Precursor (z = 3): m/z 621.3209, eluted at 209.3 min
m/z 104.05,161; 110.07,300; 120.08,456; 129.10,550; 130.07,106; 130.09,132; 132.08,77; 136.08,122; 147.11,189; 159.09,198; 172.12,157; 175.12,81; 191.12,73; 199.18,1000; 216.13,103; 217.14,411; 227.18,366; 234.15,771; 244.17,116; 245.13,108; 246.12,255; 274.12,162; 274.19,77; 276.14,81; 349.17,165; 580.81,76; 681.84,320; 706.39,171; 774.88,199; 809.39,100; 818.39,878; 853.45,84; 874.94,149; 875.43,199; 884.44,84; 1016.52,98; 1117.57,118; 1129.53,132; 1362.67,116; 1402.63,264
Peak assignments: y1 = 147.11, y2 = 234.15, y3 = 349.17, y9^2 = 580.81, y11 = 1362.67, y11^2 = 681.84, y12^2 = 774.88, y13^2 = 818.39, y14^2 = 874.94, b2 = 227.18, y1-18 = 129.10, y1-17 = 130.09, y2-18 = 216.13, y13-18^2 = 809.39, a2 = 199.18, internal SW-28 = 246.12, internal SW = 274.12, imm W = 159.09, y14^2 iso1 = 875.43
Candidates:
1. LLSWSDNWREILDSK | confident
PTMs: none; Chemical formula: C84H128N22O26; Monoisotopic mass: 1860.9370 Da; Mass error: +2.1 ppm; Explained intensity: 64%; Bond coverage: 8 of 14; Source protein: 5'(3')-deoxyribonucleotidase, cytosolic type (NT5C, Q8TCD5); Protein positions: 180-194; Order not fixed by the main ion series: S5-D6, N7-L12

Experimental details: Sample species: Homo sapiens. Recorded for this sample: material: cells; extract: HLA class I bound peptides (immunoprecipitation); fraction: SCX fraction 3. These are HCD spectra.